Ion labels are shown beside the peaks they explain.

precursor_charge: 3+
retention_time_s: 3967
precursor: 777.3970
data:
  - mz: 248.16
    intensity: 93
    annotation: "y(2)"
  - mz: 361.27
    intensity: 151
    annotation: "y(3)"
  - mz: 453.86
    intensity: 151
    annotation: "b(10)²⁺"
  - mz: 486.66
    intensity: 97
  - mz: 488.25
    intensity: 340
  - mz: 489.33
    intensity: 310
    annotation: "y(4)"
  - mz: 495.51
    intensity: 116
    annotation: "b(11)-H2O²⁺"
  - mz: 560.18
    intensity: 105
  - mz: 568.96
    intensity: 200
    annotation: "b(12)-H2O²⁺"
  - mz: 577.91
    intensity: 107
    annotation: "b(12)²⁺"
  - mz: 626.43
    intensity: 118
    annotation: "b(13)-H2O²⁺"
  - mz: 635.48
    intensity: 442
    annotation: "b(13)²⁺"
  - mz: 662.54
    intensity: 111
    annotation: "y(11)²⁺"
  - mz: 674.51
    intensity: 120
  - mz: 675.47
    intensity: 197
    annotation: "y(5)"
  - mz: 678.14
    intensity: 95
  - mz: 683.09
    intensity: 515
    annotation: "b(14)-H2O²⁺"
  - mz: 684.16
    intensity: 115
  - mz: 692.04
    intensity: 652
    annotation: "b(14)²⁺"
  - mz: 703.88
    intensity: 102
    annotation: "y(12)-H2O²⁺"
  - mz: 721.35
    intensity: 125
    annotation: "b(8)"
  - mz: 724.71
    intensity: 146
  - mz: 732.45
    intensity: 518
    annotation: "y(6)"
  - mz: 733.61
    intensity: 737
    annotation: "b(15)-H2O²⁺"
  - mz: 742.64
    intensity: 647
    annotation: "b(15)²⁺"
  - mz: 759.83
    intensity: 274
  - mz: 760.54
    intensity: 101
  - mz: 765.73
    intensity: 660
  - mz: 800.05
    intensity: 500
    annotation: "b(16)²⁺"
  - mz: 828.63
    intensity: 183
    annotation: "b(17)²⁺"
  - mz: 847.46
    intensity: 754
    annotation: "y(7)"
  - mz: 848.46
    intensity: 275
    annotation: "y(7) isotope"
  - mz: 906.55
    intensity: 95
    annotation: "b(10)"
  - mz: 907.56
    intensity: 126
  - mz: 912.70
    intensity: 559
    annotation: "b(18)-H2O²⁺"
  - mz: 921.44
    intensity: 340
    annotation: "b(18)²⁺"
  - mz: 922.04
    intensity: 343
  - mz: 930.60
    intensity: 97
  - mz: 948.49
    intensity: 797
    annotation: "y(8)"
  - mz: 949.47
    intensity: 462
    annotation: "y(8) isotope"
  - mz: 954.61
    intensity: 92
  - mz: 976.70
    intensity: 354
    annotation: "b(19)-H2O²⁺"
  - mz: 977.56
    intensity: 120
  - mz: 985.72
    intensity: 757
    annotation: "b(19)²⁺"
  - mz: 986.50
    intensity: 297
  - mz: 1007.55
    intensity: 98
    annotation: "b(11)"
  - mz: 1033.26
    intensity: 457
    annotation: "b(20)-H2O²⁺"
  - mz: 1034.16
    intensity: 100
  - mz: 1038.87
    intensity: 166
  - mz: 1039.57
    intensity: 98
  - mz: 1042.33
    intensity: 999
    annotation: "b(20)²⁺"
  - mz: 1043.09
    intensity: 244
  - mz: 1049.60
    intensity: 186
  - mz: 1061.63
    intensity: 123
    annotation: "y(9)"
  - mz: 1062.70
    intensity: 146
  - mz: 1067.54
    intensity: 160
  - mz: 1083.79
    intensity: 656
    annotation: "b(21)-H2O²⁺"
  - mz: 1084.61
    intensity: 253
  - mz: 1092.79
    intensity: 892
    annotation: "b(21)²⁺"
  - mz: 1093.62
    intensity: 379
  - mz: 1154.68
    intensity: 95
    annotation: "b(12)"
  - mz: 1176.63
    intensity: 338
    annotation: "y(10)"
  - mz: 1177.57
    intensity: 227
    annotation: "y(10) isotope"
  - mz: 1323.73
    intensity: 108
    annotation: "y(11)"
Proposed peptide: VHGGLGTVNATFDLTDGWQLTK (confidence 0.99)
PTMs: none | Elemental formula: C104H160N28O33 | Precursor mass error: -0.5 ppm | Share of listed intensity explained: 75% | Bonds covered: 13 of 21 | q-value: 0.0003 | Precursor neutral mass: 2329.169 Da | Residues whose order the peaks leave open: V1-V8, N9-A10

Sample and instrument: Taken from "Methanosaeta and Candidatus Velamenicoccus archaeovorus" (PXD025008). Experimental condition: run type: fraction series; organism: Methanosaeta and Candidatus Velamenicoccus archaeovorus (enrichment culture); material: cells; medium: methanogenic medium with limonene as carbon source; fraction: gel slice 10. The enzyme used for digestion was trypsin. Run on LTQ Orbitrap Velos, fragmented with CID. Expect fragment mass errors of up to 0.5 m/z.